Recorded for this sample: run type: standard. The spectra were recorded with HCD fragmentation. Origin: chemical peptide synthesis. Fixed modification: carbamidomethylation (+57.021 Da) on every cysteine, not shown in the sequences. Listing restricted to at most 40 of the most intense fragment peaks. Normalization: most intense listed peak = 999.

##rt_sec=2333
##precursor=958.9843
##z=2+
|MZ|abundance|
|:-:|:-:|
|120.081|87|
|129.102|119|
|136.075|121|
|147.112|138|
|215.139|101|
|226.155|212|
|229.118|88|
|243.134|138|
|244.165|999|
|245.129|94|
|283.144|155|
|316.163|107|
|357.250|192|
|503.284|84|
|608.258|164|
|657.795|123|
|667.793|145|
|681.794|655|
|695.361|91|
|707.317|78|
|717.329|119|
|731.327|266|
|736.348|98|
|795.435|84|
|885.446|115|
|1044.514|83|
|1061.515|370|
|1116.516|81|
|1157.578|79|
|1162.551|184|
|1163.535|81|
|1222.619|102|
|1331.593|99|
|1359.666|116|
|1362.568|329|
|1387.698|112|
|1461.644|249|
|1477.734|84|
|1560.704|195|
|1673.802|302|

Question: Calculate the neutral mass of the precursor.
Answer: 1915.954 Da, where the mass equals 2 times (m/z − 1.00728).

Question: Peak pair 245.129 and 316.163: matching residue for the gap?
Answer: They sit 71.034 apart, and that matches alanine (A) (residue mass 71.037).

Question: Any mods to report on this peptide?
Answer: No, there is none to report.

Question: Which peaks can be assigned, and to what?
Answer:
y1+ +K	147.112
y2+ +P	244.165
y3+ +L	357.250
y11+	1222.619
y12+ +H	1359.666
y16++	885.446
b2+ +FP	245.129
b3+ +A	316.163
b6+ +LEH	695.361
b12+	1362.568
b12++	681.794
b13+ +V	1461.644
b13++	731.327
b14+ +V	1560.704
b15+ +L	1673.802
y1-H2O+	129.102
y2-H2O+	226.155
y13-NH3++	736.348
b11-H2O++	608.258
internal-LE-CO	215.139
internal-EV	229.118
internal-LE	243.134
Imm-F	120.081
Imm-Y	136.075

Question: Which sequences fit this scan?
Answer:
* FPALEHCYTGGEVVLPK: near certain, 99%